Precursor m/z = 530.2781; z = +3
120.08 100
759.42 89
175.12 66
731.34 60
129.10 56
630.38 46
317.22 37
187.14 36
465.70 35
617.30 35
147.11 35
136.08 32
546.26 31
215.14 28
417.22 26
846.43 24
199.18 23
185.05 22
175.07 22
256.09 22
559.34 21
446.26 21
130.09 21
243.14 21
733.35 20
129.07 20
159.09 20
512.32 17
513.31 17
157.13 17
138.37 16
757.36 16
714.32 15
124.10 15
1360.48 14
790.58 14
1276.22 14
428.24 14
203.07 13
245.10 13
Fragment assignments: 175.12 -> y1, 417.22 -> y3, 546.26 -> y4, 617.30 -> y5, 731.34 -> y6, 759.42 -> b6, 714.32 -> y6-NH3, 120.08 -> Imm-F, 159.09 -> Imm-W
What it could be:
1. KPWLSFVNAENQR (99%)
PTMs: none
Precursor error: -2.1 ppm
Share of listed intensity explained: 38%
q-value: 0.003
Source protein: Casein kinase II subunit alpha (ASPBRDRAFT_30035, A0A1L9UIW5)
Looks chimeric with: DSAQQDGQEALEGLK, 3+, precursor 530.25. Ions: 147.11 -> y1, 203.07 -> b2, 317.22 -> y3, 446.26 -> y4, 559.34 -> y5, 630.38 -> y6

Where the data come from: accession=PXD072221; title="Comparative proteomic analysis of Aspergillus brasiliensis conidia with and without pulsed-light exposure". Organism: Aspergillus brasiliensis CBS 101740. Digestion enzyme: trypsin. Mass spectrometer used: Q Exactive HF.